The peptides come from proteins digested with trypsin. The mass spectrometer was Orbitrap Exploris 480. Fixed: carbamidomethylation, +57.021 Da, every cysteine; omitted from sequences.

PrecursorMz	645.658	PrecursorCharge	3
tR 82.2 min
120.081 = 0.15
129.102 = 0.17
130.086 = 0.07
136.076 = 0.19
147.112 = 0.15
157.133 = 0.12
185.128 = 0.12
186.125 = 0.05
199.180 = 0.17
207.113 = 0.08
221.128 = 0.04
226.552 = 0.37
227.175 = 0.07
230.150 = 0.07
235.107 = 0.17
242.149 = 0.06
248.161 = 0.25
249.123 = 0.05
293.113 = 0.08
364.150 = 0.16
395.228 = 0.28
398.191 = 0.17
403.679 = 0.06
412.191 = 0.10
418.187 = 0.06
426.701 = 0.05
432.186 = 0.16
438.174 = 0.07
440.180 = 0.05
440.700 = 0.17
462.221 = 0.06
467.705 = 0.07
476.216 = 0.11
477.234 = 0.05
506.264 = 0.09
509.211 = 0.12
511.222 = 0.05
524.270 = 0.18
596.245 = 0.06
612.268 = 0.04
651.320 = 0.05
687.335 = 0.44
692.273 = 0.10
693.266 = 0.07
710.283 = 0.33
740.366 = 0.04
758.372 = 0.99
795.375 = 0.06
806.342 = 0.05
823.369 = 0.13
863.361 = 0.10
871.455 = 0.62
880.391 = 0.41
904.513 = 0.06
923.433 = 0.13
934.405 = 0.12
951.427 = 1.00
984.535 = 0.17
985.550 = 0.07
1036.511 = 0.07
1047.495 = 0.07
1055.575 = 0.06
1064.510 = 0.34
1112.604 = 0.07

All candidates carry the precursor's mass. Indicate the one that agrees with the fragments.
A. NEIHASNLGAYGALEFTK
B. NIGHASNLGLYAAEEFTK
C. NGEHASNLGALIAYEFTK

The answer is C, NGEHASNLGALIAYEFTK. Matching the b and y ions to the spectrum gives 4 for A, 6 for B and 21 for C.

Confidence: 99%
Peak annotations: 120.081 is imm F, 129.102 is y1-H2O, 130.086 is y1-NH3, 136.076 is imm Y, 147.112 is y1, 157.133 is int. AL-CO, 185.128 is int. AL, 199.180 is int. LI-CO, 207.113 is int. AY-CO, 221.128 is int. FT-CO, 227.175 is int. LI, 230.150 is y2-H2O, 235.107 is int. AY, 242.149 is int. LGA, 248.161 is y2, 249.123 is int. FT, 293.113 is int. YE, 364.150 is int. AYE, 395.228 is y3, 403.679 is b8-NH3++, 412.191 is b8++, 432.186 is b9-NH3++, 438.174 is b4, 440.180 is int. YEF, 440.700 is b9++, 467.705 is b10-NH3++, 476.216 is b10++, 477.234 is int. IAYE, 506.264 is y4-H2O, 509.211 is b5, 511.222 is int. AYEF, 524.270 is y4, 596.245 is b6, 687.335 is y5, 692.273 is b7-H2O, 693.266 is b7-NH3, 710.283 is b7, 740.366 is y6-H2O, 758.372 is y6, 795.375 is a8, 806.342 is b8-NH3, 823.369 is b8, 863.361 is b9-NH3, 871.455 is y7, 880.391 is b9, 923.433 is a10, 934.405 is b10-NH3, 951.427 is b10, 984.535 is y8, 1036.511 is a11, 1047.495 is b11-NH3, 1055.575 is y9, 1064.510 is b11, 1112.604 is y10